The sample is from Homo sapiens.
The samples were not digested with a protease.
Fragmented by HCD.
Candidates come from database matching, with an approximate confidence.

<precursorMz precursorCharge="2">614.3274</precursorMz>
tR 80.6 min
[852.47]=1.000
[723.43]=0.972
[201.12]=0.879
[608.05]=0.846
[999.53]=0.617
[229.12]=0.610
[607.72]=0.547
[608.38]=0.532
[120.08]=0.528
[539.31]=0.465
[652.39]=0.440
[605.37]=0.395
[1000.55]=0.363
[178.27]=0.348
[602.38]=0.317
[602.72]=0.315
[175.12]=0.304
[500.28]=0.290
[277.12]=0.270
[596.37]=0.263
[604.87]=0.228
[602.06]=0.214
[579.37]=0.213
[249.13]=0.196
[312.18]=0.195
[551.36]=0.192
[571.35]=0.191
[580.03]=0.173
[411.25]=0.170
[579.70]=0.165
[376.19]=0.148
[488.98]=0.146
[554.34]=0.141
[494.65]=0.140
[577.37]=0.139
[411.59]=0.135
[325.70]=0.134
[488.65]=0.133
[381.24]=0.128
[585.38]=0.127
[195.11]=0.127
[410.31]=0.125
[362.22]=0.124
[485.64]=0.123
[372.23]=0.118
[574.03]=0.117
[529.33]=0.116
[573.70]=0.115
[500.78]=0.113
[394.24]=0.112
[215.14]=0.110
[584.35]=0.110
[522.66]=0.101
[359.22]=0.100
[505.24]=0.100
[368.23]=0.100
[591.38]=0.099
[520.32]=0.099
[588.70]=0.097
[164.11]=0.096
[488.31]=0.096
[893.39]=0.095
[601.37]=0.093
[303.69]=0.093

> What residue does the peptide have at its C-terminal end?
R (arginine).

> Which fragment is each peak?
175.12 is y1+ +R; 312.18 is y2+ +H; 411.25 is y3+ +V; 539.31 is y4+ +Q; 652.39 is y5+ +L; 723.43 is y6+ +A; 362.22 is y6++; 852.47 is y7+ +E; 999.53 is y8+ +F; 500.28 is y8++; 229.12 is b2+ +DL; 376.19 is b3+ +F; 201.12 is a2+; 249.13 is FE-CO internal; 277.12 is FE internal; 120.08 is F immonium

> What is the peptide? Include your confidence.
DLFEALQVHR [99%]

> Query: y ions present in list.
y1, y2, y3, y4, y5, y6, y7 and y8.

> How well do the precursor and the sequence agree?
The computed m/z is 614.3277; the error is therefore -0.4 ppm.

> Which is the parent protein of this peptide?
Transcriptional adapter 1 (TADA1, Q96BN2), residues 279 to 288.